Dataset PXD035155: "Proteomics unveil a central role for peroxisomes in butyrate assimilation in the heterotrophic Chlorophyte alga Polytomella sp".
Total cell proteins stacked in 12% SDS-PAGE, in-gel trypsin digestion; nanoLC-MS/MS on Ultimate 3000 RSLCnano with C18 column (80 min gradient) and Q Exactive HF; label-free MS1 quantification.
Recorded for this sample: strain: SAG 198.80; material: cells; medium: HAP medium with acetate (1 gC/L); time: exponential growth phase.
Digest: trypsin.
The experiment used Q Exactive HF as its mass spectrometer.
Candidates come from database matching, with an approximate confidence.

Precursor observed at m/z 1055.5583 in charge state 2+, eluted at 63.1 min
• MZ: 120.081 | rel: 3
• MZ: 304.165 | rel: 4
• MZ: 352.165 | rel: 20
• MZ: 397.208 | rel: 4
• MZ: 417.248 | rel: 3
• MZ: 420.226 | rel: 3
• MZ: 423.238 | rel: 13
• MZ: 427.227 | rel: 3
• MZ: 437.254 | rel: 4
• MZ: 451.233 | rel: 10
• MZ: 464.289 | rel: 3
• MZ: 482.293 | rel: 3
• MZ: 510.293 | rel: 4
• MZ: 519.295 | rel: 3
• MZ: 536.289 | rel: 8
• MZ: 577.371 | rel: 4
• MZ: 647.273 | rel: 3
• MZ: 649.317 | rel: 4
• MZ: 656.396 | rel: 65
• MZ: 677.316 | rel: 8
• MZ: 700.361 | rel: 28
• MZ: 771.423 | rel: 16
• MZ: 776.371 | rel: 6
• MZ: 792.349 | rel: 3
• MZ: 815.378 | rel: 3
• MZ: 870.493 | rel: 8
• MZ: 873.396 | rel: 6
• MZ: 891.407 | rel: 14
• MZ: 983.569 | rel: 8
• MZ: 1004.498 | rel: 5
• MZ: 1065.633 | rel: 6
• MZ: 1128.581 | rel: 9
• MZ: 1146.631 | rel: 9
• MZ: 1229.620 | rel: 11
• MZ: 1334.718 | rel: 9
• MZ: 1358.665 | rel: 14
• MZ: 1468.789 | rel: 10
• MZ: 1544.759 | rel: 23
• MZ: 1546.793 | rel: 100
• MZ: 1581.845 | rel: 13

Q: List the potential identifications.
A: FGFVIPDSTYLVDPEGLIK
Conf.: 99%

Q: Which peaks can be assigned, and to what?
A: 656.396: y6; 771.423: y7; 870.493: y8; 983.569: y9; 1146.631: y10; 1334.718: y12; 1546.793: y14; 352.165: b3; 451.233: b4; 423.238: a4; 304.165: int GFV; 397.208: int PEGL; 417.248: int GFVI; 510.293: int PEGLI; 677.316: int PDSTYL; 120.081: Imm-F

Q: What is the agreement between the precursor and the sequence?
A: Compared with the calculated m/z (1055.5590), the error amounts to -0.6 ppm.